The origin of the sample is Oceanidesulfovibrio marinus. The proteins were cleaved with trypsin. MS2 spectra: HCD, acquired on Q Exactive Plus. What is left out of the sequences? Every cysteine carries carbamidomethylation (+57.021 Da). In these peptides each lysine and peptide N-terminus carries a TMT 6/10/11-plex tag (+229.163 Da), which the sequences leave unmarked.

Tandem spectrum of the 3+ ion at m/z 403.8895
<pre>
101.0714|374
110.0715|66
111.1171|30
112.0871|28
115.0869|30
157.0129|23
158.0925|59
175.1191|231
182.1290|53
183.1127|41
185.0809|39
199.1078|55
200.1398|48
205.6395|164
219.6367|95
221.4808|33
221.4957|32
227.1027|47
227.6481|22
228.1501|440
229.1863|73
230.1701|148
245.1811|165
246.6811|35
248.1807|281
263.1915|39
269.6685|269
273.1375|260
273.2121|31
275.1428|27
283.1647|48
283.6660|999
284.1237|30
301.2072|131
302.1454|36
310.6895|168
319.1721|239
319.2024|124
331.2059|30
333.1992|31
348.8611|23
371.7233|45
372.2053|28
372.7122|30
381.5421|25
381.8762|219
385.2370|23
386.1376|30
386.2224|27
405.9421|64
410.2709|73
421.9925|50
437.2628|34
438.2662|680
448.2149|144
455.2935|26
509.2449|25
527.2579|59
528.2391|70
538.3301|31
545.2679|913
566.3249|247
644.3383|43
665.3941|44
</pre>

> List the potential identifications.
AHQVPEGSR [firm, 99%]

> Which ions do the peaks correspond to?
Imm-Q: 101.07
Imm-H: 110.07
Imm-R-NH3: 112.09
y1-NH3: 158.09
y1: 175.12
PE-CO internal: 199.11
b2²⁺: 219.64
PE internal: 227.10
cleaved tag: 230.17
y5²⁺: 273.14
a1: 273.21
b3²⁺: 283.67
PEG internal: 284.12
b1: 301.21
y3-NH3: 302.15
y3: 319.17
b4²⁺: 333.20
a2: 410.27
b2: 438.27
y4: 448.21
y5-H2O: 527.26
y5-NH3: 528.24
a3: 538.33
y5: 545.27
b3: 566.32
y6: 644.34
b4: 665.39

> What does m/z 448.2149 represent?
m/z 448.2149, ion y4, the last 4 residues (EGSR), charge 1+.